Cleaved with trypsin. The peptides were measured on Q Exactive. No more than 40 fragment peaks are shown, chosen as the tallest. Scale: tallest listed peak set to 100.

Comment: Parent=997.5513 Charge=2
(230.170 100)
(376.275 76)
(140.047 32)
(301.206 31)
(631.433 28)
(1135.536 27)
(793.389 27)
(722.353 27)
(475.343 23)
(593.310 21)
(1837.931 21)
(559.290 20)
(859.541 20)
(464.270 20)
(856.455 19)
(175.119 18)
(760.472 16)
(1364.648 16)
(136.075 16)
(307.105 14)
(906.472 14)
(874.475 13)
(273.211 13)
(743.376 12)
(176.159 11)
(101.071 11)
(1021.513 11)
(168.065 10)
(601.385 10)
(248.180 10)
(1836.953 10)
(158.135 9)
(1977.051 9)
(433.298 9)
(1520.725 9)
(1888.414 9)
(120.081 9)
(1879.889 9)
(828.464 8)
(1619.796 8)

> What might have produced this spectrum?
[TMT6plex]-AYEEALNDVEGVVK[TMT6plex]
Estimated probability: 99%
Close rivals: none found

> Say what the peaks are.
136.075: immonium Y; 230.170: intact tag; 273.211: a1; 301.206: b1; 376.275: y1; 464.270: b2; 475.343: y2; 593.310: b3; 631.433: y4; 722.353: b4; 760.472: y5; 793.389: b5; 859.541: y6; 906.472: b6; 1135.536: b8